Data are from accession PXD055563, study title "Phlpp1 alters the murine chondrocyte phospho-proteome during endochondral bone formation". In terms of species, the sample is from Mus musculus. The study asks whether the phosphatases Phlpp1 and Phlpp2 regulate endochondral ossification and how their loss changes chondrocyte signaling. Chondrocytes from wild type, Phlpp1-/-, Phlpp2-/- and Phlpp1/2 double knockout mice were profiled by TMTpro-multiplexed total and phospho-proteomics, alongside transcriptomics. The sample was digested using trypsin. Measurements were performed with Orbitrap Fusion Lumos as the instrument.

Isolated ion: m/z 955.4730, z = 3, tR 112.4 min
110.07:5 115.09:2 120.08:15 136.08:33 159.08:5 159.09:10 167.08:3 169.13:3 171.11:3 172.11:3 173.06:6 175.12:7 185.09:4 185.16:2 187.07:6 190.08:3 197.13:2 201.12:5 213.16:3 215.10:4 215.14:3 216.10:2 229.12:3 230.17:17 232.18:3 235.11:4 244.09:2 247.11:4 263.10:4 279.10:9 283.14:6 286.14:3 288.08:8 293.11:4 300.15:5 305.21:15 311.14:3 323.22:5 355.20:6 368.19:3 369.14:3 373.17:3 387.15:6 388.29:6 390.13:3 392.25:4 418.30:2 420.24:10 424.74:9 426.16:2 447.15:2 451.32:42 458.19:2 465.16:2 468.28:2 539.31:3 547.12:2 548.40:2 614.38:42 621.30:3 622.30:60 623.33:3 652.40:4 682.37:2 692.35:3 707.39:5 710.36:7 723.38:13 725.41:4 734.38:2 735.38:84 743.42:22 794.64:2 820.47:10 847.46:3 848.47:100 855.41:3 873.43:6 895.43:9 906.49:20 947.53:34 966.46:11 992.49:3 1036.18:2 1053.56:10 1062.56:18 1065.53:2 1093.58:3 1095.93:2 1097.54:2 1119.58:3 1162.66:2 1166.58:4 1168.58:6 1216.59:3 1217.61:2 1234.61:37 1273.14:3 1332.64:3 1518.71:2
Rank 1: (+304.21)-DSDLLVDGDLGEYDFYEYK(+304.21) [almost certain]
Chemical formula: C118[13C]14H192N22[15N]4O44 | Matched intensity: 75% | Cleavages seen: 14 of 18 | Protein match: Collagen alpha-1(XI) chain (Col11a1, Q61245) | Order not shown by the fragments: S2-D3, L10-Y13
Ions assigned:
* 120.08 = imm F
* 136.08 = imm Y
* 159.08 = int(GE-CO)
* 171.11 = int(LG)
* 173.06 = int(DG)
* 185.16 = int(LV-CO)
* 187.07 = int(GE)
* 201.12 = int(DL-CO)
* 213.16 = int(LV)
* 215.10 = int(VD)
* 229.12 = int(DL)
* 235.11 = int(DF-CO)
* 263.10 = int(DF)
* 279.10 = int(YD)
* 283.14 = int(FY-CO)
* 286.14 = int(GDL)
* 288.08 = int(DGD)
* 293.11 = int(EY)
* 300.15 = int(LGE)
* 305.21 = whole tag
* 311.14 = int(FY)
* 387.15 = int(VDGD)
* 392.25 = a1
* 420.24 = b1
* 426.16 = int(YDF)
* 451.32 = y1
* 465.16 = int(GEYD)
* 614.38 = y2
* 622.30 = b3
* 707.39 = a4
* 725.41 = y3-H2O
* 735.38 = b4
* 743.42 = y3
* 820.47 = a5
* 848.47 = b5
* 906.49 = y4
* 947.53 = b6
* 1053.56 = y5
* 1062.56 = b7
* 1119.58 = b8
* 1168.58 = y6
* 1234.61 = b9